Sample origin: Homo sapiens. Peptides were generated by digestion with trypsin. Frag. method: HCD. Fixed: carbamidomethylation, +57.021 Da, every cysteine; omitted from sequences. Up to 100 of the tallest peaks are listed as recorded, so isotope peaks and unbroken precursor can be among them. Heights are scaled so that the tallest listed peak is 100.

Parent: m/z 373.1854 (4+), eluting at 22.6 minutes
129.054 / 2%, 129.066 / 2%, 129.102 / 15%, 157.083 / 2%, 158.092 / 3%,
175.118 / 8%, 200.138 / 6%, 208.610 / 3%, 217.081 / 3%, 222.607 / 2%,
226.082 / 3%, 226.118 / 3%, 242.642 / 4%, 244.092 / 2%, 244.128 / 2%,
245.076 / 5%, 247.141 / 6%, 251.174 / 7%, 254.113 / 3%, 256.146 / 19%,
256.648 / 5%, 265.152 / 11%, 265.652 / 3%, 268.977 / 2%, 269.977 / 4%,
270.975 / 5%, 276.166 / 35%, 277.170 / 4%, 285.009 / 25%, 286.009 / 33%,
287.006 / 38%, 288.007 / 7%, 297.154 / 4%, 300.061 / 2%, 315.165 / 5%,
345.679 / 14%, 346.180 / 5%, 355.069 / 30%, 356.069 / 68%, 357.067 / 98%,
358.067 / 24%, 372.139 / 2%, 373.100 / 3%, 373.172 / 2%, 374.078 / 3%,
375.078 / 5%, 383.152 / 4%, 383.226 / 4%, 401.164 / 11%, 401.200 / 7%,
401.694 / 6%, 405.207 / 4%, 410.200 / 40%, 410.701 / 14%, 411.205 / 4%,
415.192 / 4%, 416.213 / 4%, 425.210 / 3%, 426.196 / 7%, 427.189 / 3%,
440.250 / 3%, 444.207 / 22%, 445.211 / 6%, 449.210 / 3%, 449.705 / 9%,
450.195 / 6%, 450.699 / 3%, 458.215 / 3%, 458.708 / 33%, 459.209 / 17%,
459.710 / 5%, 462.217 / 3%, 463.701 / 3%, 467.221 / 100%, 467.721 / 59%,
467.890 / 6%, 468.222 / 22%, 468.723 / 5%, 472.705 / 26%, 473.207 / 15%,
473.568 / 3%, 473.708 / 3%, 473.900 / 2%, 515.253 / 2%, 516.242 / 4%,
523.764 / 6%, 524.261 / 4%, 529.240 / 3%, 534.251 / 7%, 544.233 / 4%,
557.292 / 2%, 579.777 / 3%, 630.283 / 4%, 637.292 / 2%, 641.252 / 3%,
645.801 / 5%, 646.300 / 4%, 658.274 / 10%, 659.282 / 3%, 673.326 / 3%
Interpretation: AKDELNEREETR
Estimated confidence: confident, 99%
Error: -2.9 ppm | Matched intensity: 45% | Cleavages seen: 11 of 11 | From protein: Retinaldehyde-binding protein 1 (RLBP1, P12271) | Location: 48-59
Marked peaks: 158.092 [y_1-NH3] | 175.118 [y_1] | 200.138 [b_2] | 222.607 [b_4 2+] | 276.166 [y_2] | 277.170 [y_2 isotope] | 297.154 [b_3-H2O] | 315.165 [b_3] | 345.679 [y_5 2+] | 346.180 [y_5 2+ isotope] | 373.172 [int(KDE)] | 405.207 [y_3] | 410.200 [y_6 2+] | 410.701 [y_6 2+ isotope] | 411.205 [y_6 2+ 2nd isotope] | 415.192 [int(ERE)] | 416.213 [a_4] | 426.196 [b_4-H2O] | 444.207 [b_4] | 445.211 [b_4 isotope] | 458.215 [y_7-H2O 2+] | 458.708 [y_7-NH3 2+] | 459.209 [y_7-NH3 2+ isotope] | 459.710 [y_7-NH3 2+ 2nd isotope] | 467.221 [y_7 2+] | 467.721 [y_7 2+ isotope] | 468.222 [y_7 2+ 2nd isotope] | 468.723 [y_7 2+ 3rd isotope] | 473.568 [y_11 3+] | 473.900 [y_11 3+ isotope] | 515.253 [y_8-NH3 2+] | 516.242 [y_4-H2O] | 523.764 [y_8 2+] | 524.261 [y_8 2+ isotope] | 534.251 [y_4] | 544.233 [int(EREE)] | 557.292 [b_5] | 579.777 [y_9-NH3 2+] | 645.801 [y_10 2+] | 646.300 [y_10 2+ isotope] | 673.326 [y_5-NH3]